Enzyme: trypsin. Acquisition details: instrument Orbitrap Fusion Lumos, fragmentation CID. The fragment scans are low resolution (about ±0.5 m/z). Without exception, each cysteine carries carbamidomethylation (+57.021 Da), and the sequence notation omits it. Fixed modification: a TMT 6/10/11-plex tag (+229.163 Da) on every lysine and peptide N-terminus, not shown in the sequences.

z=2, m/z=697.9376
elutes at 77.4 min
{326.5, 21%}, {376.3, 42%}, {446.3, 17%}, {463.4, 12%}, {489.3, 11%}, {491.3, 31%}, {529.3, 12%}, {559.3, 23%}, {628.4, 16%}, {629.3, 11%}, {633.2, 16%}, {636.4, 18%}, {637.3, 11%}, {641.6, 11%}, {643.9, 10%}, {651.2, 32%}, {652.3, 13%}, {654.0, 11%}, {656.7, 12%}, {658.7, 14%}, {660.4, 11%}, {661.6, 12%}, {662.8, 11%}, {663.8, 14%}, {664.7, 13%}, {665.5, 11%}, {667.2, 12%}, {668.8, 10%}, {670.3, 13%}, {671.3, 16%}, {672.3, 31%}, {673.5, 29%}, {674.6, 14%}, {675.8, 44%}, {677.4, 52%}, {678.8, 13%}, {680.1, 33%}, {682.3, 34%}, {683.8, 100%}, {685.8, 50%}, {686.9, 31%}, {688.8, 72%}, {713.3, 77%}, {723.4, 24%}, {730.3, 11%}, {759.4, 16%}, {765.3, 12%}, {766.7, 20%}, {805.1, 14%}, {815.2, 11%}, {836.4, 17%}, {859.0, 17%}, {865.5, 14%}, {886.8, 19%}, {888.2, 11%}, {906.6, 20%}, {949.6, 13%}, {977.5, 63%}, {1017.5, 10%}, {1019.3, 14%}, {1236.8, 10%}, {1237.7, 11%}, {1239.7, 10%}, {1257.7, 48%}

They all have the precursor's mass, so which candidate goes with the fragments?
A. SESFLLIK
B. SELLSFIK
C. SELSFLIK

Select B (SELLSFIK).

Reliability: 0.99
Ions assigned: 376.3: y1, 489.3: y2, 559.3: b3, 636.4: y3, 672.3: b4, 688.8: prec-H2O++, 723.4: y4, 759.4: b5, 836.4: y5, 949.6: y6